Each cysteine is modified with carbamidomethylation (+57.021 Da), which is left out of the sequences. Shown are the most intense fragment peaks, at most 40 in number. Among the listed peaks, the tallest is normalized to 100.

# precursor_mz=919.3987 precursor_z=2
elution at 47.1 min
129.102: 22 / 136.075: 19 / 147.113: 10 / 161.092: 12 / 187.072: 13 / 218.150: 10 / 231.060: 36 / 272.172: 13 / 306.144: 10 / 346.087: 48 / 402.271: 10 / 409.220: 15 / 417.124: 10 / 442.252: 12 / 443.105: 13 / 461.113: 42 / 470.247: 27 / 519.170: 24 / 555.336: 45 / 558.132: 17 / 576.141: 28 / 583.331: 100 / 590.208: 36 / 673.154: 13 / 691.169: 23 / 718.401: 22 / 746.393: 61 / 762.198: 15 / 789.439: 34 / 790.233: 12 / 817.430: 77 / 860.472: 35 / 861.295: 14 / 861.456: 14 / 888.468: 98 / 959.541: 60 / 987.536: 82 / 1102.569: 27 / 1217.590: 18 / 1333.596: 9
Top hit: RNQAIYAAVDDDDDDAA, near certain, 99%
Mods: none
Theoretical neutral mass: 1836.7762 Da
Protein match: Lariat debranching enzyme (DBR1, Q9UK59)
Position in protein: 528-544
Interpreted peaks:
- y2 +AA, 161.092
- b4, 470.247
- b5 +I, 583.331
- b6 +Y, 746.393
- b7 +A, 817.430
- b8 +A, 888.468
- b9 +V, 987.536
- b10 +D, 1102.569
- b11 +D, 1217.590
- a4, 442.252
- a5, 555.336
- a6, 718.401
- a7, 789.439
- a8, 860.472
- a9, 959.541
- DA internal, 187.072
- DD internal, 231.060
- YAA internal, 306.144
- DDD internal, 346.087
- DDDA internal, 417.124
- DDDD internal, 461.113
- Y immonium, 136.075

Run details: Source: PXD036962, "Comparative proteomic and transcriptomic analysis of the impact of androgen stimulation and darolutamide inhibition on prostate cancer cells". The sample analysed here came from Homo sapiens. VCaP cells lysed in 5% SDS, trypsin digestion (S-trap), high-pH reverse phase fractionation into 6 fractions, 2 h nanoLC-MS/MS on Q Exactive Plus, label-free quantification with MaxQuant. Sample details: strain: VCaP; material: prostate cancer cell line. Protein digestion was performed with trypsin. Acquisition details: instrument Q Exactive Plus, fragmentation HCD.